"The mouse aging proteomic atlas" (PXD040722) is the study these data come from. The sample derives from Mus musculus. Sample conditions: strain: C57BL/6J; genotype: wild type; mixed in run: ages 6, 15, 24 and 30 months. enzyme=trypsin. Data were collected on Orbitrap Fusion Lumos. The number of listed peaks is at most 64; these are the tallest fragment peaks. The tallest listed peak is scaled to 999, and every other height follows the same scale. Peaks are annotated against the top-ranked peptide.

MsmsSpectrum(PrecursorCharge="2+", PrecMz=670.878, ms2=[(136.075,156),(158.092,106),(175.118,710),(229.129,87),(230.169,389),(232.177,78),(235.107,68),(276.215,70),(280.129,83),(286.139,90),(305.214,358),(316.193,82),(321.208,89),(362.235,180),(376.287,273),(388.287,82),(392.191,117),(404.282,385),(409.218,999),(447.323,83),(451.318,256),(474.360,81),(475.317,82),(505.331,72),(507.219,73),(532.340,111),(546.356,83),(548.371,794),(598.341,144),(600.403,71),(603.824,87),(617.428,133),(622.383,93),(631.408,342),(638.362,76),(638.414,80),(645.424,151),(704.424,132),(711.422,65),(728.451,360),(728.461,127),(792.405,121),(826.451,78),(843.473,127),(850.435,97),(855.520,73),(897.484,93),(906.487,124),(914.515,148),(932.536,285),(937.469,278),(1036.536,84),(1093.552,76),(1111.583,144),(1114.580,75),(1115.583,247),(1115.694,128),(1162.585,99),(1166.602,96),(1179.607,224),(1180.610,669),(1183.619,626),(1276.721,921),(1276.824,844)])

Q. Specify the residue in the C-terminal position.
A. Arginine [R].

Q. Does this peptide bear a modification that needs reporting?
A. Yes, list a TMTpro tag on the N-terminus.

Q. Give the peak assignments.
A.
* 175.12 = y1 +R
* 409.22 = y3 +YA
* 850.44 = y8
* 937.47 = y9 +S
* 404.28 = b1 +[TMTpro]-V
* 704.42 = b5
* 932.54 = b7 +ID
* 158.09 = y1-NH3
* 229.13 = y2-NH3
* 392.19 = y3-NH3
* 507.22 = y4-NH3
* 914.52 = b7-H2O
* 376.29 = a1
* 286.14 = internal GID
* 136.08 = Y immonium
* 305.21 = cleaved tag

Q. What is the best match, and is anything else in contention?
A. {"[TMTpro]-VSGVGIDYAR": "99%"}